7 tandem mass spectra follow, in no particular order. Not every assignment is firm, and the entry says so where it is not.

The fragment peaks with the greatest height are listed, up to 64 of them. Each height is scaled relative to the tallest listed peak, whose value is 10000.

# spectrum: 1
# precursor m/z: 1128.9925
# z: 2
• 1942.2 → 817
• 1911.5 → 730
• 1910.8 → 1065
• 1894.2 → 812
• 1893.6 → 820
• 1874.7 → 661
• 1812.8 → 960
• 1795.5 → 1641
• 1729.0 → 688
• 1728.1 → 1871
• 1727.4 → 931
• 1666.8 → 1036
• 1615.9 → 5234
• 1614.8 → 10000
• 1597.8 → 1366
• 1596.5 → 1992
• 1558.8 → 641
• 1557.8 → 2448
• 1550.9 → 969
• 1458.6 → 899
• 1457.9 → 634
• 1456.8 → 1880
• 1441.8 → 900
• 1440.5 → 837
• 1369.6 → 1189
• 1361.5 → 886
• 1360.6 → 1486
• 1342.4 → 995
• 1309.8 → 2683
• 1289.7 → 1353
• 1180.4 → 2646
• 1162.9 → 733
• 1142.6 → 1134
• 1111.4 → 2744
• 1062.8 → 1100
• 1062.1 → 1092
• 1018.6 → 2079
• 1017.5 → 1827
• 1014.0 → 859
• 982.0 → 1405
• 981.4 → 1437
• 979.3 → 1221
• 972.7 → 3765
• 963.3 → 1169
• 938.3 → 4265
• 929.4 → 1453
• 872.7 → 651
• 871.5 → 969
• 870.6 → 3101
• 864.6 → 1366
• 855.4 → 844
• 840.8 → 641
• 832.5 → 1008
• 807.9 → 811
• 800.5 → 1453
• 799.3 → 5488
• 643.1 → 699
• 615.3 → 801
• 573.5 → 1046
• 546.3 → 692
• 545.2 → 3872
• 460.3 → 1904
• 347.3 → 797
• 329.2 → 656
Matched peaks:
| m/z | ion |
|---|---|
| 1614.8 | y14 |
| 799.3 | y7 |
| 1615.9 | y14+i |
| 938.3 | y16(2+) |
| 545.2 | b5-98 |
| 972.7 | y17-18(2+) |
| 870.6 | y8 |
| 1309.8 | y11 |
| 1180.4 | y10 |
| 1557.8 | y13 |
| 460.3 | y4 |
| 1456.8 | y12 |
| 1728.1 | y15 |
| 1017.5 | y9 |
| 1360.6 | b12-98 |
| 800.5 | y7+i |
| 981.4 | y17(2+) |
| 864.6 | y15(2+) |
| 1289.7 | b11-98 |
| 979.3 | b9-98 |
| 1369.6 | b11-18 |
| 1142.6 | b10-98 |
| 1910.8 | b16 |
| 573.5 | y5 |
| 1666.8 | b14-18 |
| 871.5 | y8+i |
| 1812.8 | b16-98 |
| 1458.6 | b12 |
| 1361.5 | b12-98+i |
| 1440.5 | b12-18 |
| 807.9 | y14(2+) |
| 615.3 | a5 |
| 347.3 | y3 |
| 643.1 | b5 |
| 546.3 | b5-98+i |
| 1729.0 | y15+i |
| 1874.7 | y16 |
| 329.2 | y3-18 |
| 1558.8 | y13+i |
ID: T[Phospho]NSFIGTM[Oxidation]EYM[Oxidation]APEIIEAK
Conf.: 0.50
Other candidates: TNS[Phospho]FIGTM[Oxidation]EYM[Oxidation]APEIIEAK (0.50)
Too few site-determining ions to place the modification firmly.

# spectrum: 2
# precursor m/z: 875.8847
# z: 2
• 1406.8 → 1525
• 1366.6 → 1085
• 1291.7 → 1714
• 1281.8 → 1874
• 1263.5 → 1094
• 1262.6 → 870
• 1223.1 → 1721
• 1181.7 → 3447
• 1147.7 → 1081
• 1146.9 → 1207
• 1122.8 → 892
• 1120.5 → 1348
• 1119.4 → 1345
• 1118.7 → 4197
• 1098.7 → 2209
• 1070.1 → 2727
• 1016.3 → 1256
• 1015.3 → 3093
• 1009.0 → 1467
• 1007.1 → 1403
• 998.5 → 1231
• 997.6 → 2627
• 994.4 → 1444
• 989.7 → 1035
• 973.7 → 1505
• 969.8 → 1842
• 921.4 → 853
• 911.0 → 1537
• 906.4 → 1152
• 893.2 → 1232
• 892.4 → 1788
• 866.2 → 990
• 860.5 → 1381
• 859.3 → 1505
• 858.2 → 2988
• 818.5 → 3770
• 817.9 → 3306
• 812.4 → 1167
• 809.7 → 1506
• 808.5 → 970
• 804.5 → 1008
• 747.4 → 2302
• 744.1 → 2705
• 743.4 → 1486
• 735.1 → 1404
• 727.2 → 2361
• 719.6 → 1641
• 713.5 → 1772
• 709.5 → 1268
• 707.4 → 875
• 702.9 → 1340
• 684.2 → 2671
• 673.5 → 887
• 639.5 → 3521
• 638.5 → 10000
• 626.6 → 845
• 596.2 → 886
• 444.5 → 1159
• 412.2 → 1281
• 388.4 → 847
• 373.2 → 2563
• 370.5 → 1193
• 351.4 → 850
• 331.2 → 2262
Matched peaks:
| m/z | ion |
|---|---|
| 638.5 | y6 |
| 639.5 | y6+i |
| 1015.3 | b11-98 |
| 373.2 | y3 |
| 747.4 | y14(2+) |
| 892.4 | y8 |
| 1291.7 | y12 |
| 1120.5 | y10 |
| 1016.3 | b11-98+i |
| 444.5 | y4 |
| 707.4 | y7-98 |
ID: TGVSDGNLDSS[Phospho]PPAPTR
Conf.: 0.80
Other candidates: TGVSDGNLDS[Phospho]SPPAPTR (0.20)
Too few site-determining ions to place the modification firmly.

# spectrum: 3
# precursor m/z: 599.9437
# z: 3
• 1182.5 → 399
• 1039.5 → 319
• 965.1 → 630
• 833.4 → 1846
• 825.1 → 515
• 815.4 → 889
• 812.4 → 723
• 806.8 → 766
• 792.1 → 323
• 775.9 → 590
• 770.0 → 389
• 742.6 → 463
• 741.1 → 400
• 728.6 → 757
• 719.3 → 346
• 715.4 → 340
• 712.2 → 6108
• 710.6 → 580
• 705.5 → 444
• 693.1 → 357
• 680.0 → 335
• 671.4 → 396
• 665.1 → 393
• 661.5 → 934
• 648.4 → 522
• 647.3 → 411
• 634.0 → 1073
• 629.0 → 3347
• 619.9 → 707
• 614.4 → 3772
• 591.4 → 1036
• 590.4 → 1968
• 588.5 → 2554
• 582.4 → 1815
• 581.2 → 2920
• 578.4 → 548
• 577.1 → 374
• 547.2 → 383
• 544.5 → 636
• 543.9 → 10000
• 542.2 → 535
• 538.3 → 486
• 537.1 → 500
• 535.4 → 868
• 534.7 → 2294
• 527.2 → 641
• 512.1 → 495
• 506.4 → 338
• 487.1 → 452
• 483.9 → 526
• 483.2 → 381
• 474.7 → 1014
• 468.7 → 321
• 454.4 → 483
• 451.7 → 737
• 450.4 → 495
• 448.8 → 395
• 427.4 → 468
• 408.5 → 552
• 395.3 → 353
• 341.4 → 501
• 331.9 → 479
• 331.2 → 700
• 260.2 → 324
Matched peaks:
| m/z | ion |
|---|---|
| 543.9 | y12(2+) |
| 712.2 | b6 |
| 614.4 | b6-98 |
| 629.0 | y14(2+) |
| 581.2 | b5-18 |
| 534.7 | y12-18(2+) |
| 833.4 | y9 |
| 474.7 | b9-18(2+) or b9-17(2+) |
| 661.5 | y7 |
| 815.4 | y9-18 |
| 812.4 | b17(2+) |
| 648.4 | b13(2+) |
| 671.4 | b7-98 |
| 1039.5 | b11-98 |
ID: VS[Phospho]FQGLGPVGDTGGDGVR
Conf.: 0.90
PTMs: phosphorylation on S2; Elemental formula: C73H117N22O29P; Cleavages seen: 6 of 17

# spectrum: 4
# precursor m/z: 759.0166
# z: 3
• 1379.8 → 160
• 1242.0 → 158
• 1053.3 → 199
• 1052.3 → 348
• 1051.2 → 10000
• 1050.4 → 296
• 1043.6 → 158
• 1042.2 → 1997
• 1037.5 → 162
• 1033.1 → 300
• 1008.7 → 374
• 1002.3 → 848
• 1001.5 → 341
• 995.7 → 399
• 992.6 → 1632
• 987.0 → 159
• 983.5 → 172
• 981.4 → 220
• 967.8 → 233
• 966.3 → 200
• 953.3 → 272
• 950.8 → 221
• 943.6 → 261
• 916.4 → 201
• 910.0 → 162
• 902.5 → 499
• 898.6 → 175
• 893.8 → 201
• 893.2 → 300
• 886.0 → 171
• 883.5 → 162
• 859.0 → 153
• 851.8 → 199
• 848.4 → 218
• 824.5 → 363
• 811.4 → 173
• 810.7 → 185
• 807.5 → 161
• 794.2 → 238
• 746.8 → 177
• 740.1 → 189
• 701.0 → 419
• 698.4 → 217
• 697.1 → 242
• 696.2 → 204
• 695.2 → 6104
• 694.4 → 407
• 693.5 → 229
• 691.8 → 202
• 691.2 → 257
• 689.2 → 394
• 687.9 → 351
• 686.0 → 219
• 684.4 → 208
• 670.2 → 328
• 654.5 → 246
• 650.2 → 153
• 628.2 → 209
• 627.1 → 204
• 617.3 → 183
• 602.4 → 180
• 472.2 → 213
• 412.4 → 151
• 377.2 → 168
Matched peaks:
| m/z | ion |
|---|---|
| 1051.2 | b19(2+) |
| 1042.2 | b19-18(2+) |
| 992.6 | b18-18(2+) |
| 1002.3 | y18(2+) or b19-98(2+) |
| 1001.5 | b18(2+) |
| 472.2 | y5 |
ID: LASTES[Phospho]EEELHPLADTPTVVG
Conf.: 0.30
Other candidates: LASTESEEELHPLADT[Phospho]PTVVG (0.20); LAS[Phospho]TESEEELHPLADTPTVVG (0.20); LAST[Phospho]ESEEELHPLADTPTVVG (0.20)
Too few site-determining ions to place the modification firmly.

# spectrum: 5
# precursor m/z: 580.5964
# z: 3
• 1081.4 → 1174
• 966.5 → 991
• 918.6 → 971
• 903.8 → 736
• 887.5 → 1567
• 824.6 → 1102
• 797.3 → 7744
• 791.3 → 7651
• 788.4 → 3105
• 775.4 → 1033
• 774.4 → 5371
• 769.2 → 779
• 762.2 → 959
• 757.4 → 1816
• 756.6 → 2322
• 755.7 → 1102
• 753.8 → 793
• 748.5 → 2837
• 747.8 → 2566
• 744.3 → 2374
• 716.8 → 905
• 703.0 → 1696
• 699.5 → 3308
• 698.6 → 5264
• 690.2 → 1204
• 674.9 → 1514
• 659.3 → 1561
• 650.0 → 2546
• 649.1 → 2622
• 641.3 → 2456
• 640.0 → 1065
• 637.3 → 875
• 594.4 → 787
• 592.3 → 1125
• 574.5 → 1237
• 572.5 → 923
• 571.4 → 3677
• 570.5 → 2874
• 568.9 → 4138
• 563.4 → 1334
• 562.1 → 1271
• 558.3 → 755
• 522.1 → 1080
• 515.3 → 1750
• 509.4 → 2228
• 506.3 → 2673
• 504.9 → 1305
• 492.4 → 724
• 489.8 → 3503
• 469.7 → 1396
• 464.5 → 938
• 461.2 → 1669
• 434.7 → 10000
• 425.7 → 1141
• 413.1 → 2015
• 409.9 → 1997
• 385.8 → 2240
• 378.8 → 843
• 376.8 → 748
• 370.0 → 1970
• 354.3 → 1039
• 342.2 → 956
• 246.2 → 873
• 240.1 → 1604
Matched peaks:
| m/z | ion |
|---|---|
| 434.7 | b8-98(2+) |
| 797.3 | b14(2+) |
| 774.4 | y7 |
| 698.6 | b12(2+) or b13-98(2+) |
| 568.9 | y11(2+) |
| 489.8 | y9(2+) |
| 788.4 | b14-18(2+) |
| 506.3 | b4-98 |
| 747.8 | b13(2+) |
| 641.3 | y6-18 |
| 744.3 | b6-18 |
| 461.2 | y8(2+) |
| 659.3 | y6 |
| 1081.4 | b9 |
| 775.4 | y7+i |
| 966.5 | b8 |
| 762.2 | b6 |
| 246.2 | y2 |
| 492.4 | b9-98(2+) |
ID: RIS[Phospho]S[Phospho]SAGFDNTVVVK
Conf.: 0.60
Other candidates: RISS[Phospho]S[Phospho]AGFDNTVVVK (0.20); RIS[Phospho]SS[Phospho]AGFDNTVVVK (0.15)
Too few site-determining ions to place the modification firmly.

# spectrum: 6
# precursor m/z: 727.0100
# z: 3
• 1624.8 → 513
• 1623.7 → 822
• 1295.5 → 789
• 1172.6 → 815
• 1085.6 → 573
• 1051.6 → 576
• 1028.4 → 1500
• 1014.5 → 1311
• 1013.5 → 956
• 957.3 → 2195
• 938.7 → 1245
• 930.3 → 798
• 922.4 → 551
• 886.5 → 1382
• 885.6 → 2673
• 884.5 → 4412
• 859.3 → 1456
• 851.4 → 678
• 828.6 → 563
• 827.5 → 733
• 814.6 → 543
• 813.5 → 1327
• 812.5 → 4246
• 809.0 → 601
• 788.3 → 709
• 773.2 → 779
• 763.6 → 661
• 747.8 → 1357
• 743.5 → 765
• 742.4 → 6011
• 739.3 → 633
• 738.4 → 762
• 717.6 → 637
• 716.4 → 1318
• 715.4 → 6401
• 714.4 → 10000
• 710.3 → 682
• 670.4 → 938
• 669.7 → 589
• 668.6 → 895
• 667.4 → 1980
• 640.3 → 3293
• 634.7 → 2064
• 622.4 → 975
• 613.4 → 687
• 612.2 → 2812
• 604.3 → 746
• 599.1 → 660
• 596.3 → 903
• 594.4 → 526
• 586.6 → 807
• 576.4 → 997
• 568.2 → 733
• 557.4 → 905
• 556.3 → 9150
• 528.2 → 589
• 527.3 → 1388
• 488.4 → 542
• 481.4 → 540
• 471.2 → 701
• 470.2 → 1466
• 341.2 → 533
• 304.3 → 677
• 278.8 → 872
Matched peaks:
| m/z | ion |
|---|---|
| 556.3 | y5 |
| 742.4 | y7 |
| 884.5 | y9 |
| 812.5 | b18(2+) |
| 612.2 | y13(2+) |
| 885.6 | y9+i |
| 957.3 | b10 |
| 634.7 | b15-98(2+) |
| 667.4 | y6-18 |
| 1028.4 | b11 |
| 859.3 | b10-98 |
| 747.8 | b17(2+) |
| 938.7 | b21(2+) or y21-98(2+) |
| 576.4 | y12(2+) |
| 670.4 | b16-98(2+) |
| 557.4 | y5+i |
| 278.8 | y5(2+) |
| 1623.7 | b18 |
| 1295.5 | b14 |
| 773.2 | b8 |
| 743.5 | y7+i |
| 604.3 | b7-98 |
| 788.3 | b9-98 |
| 710.3 | b16-18(2+) |
| 763.6 | b18-98(2+) |
| 1624.8 | b18+i |
ID: FGS[Phospho]DSGAALAAPAVAAGEPGVQR
Conf.: 0.55
Other candidates: FGSDS[Phospho]GAALAAPAVAAGEPGVQR (0.40)
Too few site-determining ions to place the modification firmly.

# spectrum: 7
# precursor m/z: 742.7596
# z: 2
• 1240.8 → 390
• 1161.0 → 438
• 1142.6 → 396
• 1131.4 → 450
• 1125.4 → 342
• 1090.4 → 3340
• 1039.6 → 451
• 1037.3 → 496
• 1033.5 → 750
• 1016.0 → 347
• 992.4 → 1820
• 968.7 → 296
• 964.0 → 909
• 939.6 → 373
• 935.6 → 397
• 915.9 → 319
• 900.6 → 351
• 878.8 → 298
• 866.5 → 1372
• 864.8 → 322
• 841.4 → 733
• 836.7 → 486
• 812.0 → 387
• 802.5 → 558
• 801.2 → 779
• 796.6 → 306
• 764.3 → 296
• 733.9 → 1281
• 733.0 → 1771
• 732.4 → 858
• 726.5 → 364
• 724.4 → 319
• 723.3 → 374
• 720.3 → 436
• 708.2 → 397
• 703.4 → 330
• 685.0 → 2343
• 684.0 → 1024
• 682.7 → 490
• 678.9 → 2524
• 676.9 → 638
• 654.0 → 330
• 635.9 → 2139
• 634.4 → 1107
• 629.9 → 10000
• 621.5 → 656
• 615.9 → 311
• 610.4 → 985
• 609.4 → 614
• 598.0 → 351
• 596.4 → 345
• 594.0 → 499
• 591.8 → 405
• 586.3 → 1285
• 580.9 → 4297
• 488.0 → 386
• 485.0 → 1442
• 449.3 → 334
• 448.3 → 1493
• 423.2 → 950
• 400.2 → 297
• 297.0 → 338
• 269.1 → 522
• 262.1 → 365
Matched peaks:
| m/z | ion |
|---|---|
| 629.9 | y11-98(2+) |
| 580.9 | y10-98(2+) |
| 1090.4 | y9-98 |
| 678.9 | y11(2+) |
| 448.3 | y3 |
| 866.5 | y7-98 |
| 586.3 | b7-98 |
| 634.4 | y5 |
| 684.0 | b7 |
| 423.2 | b6-98 |
| 964.0 | y7 |
| 801.2 | y6 |
| 1033.5 | y8-98 |
| 269.1 | a4 |
| 1037.3 | b10 |
| 1131.4 | y8 |
| 262.1 | y2 |
| 1125.4 | b11-98 |
| 297.0 | b4 |
| 449.3 | y3+i |
| 703.4 | y6-98 |
ID: AGPAGS[Phospho]YS[Phospho]GEWDK
Conf.: 0.95
PTMs: phosphorylation on S6 and phosphorylation on S8; Elemental formula: C58H83N15O27P2; Cleavages seen: 8 of 12

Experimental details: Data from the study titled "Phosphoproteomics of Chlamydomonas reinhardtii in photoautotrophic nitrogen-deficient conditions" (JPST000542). Phosphopeptide-enriched digests of Chlamydomonas cells analysed by LC-MS/MS on an LTQ Orbitrap. Proteolysis: trypsin. Which instrument? LTQ Orbitrap. Fragment m/z values are accurate only to about 0.5.